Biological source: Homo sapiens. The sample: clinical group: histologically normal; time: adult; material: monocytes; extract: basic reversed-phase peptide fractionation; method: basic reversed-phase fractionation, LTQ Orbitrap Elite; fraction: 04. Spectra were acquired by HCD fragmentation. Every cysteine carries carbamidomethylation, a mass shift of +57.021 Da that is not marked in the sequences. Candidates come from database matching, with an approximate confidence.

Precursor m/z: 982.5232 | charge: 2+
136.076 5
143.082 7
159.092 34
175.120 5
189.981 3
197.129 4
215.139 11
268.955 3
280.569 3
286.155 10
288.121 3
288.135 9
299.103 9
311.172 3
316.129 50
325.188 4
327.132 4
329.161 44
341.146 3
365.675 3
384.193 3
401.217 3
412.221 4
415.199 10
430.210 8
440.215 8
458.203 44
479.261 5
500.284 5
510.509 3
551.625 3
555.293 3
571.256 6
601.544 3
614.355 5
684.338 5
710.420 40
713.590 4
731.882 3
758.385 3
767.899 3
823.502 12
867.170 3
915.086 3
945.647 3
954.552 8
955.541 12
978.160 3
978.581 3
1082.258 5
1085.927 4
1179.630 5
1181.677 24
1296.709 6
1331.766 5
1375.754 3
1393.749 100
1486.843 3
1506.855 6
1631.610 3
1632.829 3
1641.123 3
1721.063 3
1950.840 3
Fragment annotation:
143.082: b1
159.092: W immonium
197.129: y2-H2O
215.139: y2
288.135: internal WE-CO
316.129: internal WE
327.132: internal PDGG
329.161: b2
430.210: a3
440.215: internal PDGGL
458.203: b3
500.284: y4
571.256: internal PDGGLM
710.420: y6
823.502: y7
954.552: y8
1181.677: y11
1296.709: y12
1375.754: y13-H2O
1393.749: y13
1506.855: y14
Shortlist:
#1 (carb)-VWEIPDGGLMLPLREPV (prob. 99%)
Mods: carbamylation on the N-terminus
Monoisotopic mass: 1963.0237 Da
Precursor mass error: +4.1 ppm
Matched intensity: 70%
Cleavages seen: 11 of 16
Protein's organism: Homo sapiens
Neutral mass: 1963.032 Da